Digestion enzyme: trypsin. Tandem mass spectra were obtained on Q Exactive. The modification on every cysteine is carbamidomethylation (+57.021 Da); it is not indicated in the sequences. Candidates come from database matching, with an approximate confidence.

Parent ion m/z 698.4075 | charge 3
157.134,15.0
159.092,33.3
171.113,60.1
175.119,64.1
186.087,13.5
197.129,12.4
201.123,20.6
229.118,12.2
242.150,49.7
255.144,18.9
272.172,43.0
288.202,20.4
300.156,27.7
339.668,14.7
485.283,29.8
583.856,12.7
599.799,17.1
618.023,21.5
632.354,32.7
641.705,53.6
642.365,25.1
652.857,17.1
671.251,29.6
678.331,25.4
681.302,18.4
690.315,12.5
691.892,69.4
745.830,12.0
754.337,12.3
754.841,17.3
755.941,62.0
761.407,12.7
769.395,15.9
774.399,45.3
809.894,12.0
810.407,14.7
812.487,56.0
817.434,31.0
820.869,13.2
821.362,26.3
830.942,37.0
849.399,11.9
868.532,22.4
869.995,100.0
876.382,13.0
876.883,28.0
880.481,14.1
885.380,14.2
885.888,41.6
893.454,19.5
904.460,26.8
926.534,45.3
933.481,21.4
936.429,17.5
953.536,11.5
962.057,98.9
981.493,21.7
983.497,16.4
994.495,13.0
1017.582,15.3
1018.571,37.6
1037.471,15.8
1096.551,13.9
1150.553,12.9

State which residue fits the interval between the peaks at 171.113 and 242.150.
The separation is 71.037, consistent with alanine (A) at residue mass 71.037.

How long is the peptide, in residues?
20 residues.

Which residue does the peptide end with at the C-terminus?
The residue is arginine (R).

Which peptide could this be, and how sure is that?
AVALDLKSEAARPAVEALLR [near certain, 99%]

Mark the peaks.
b2 = 171.113; y1 = 175.119; b3 = 242.150; y2 = 288.202; int ALD = 300.156; y11^2+ = 583.856; y18^3+ = 641.705; y13^2+ = 691.892; y14^2+ = 755.941; y15^2+ = 812.487; y8 = 868.532; y16^2+ = 869.995; y17^2+ = 926.534; y18-17^2+ = 953.536; y18^2+ = 962.057